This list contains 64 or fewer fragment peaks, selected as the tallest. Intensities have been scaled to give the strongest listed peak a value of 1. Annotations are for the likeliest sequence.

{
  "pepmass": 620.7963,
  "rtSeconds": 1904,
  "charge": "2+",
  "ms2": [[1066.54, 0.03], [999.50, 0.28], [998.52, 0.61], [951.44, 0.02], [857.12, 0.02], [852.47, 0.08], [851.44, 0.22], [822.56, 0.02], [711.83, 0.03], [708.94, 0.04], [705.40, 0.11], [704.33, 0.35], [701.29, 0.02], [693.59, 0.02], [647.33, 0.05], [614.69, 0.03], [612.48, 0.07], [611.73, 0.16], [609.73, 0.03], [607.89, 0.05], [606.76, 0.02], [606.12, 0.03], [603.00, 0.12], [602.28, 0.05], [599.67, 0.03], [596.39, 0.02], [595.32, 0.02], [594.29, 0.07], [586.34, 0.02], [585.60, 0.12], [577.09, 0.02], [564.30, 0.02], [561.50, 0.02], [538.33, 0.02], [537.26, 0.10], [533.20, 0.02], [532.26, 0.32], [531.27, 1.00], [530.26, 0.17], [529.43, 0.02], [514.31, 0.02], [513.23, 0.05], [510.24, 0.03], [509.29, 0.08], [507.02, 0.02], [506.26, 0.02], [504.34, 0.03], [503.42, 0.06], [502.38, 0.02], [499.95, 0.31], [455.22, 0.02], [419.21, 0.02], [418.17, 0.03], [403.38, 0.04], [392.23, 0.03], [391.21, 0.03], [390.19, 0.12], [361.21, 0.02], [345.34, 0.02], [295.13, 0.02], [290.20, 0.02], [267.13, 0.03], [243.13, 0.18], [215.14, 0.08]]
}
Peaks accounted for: y8 998.52, y6 704.33, y8++ 499.95, y8 13C 999.50, y7 851.44, b2 243.13, precursor-H2O++ 611.73, b3 390.19, y6 13C 705.40, b4 537.26, y7 13C 852.47, a4 509.29, a2 215.14, b5 594.29, y5 647.33, b3 13C 391.21, b9 1066.54, y9++ 564.30, y2 290.20, b5 13C 595.32, b4 13C 538.33, b8 951.44
Possible sequences:
1. LEFFGDEIDR (confident)
Modified residues: none
Monoisotopic mass: 1239.5772 Da
Bonds covered: 7 of 9
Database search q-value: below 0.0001
Protein match: UvrABC system protein B (uvrB, A0ABT5UUB4)
Protein positions: 213-222
Organism: Eubacterium limosum
Residues the ladder does not order: D6-I8

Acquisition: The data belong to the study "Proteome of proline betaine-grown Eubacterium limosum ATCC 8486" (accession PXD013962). Taxonomy: Eubacterium limosum. Sample conditions: strain: ATCC 8486; material: cells; medium: defined medium with 50 mM proline betaine; treatment: growth substrate proline betaine. Proteolysis was carried out with trypsin. Data acquired on Orbitrap Fusion. Fragment m/z values are accurate only to about 0.5.